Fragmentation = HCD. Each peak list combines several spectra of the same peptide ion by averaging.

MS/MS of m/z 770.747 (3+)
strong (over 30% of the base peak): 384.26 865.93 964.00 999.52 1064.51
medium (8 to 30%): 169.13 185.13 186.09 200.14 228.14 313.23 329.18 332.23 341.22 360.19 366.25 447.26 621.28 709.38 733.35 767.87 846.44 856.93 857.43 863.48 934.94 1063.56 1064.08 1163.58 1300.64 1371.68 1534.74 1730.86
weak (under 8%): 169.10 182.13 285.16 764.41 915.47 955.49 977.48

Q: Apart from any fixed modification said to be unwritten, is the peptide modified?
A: No, there is none to report.

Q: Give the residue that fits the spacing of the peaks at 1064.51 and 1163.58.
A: The peaks are 99.07 apart, matching valine (V) with residue mass 99.07.

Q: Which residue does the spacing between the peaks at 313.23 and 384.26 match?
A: The spacing comes out at 71.03. That corresponds to alanine (A), residue mass 71.04.

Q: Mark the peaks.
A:
169.10  int. AP
185.13  b2
200.14  int. KA
228.14  int. IN
285.16  int. ING
313.23  b3
332.23  y3
360.19  int. PVY
366.25  b4-H2O
384.26  b4
447.26  y4
709.38  y20³⁺
733.35  y7
767.87  y14²⁺
846.44  y8
856.93  y16-H2O²⁺
857.43  y16-NH3²⁺
865.93  y16²⁺
915.47  y17²⁺
955.49  y18-NH3²⁺
964.00  y18²⁺
977.48  y9
999.52  y19²⁺
1063.56  y20²⁺
1064.08  y20²⁺ isotope
1064.51  y10
1163.58  y11
1300.64  y12
1371.68  y13
1534.74  y14
1730.86  y16

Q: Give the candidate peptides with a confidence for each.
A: {"ALKAPVPVYAHVSMINGDDGKK": 0.99}